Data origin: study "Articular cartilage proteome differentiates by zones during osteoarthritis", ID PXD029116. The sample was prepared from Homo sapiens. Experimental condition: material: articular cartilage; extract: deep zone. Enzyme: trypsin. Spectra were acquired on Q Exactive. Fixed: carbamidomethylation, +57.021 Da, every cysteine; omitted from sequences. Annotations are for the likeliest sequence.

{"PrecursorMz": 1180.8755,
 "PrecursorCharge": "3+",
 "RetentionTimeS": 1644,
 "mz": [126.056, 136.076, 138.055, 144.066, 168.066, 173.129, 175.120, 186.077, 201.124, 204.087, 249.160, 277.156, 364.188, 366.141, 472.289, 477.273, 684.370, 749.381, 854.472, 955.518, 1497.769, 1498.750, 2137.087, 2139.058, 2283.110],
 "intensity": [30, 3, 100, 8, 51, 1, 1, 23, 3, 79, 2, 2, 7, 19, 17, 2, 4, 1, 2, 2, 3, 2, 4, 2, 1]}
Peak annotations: -
Best hit: not identified
Measured neutral mass: 3539.605 Da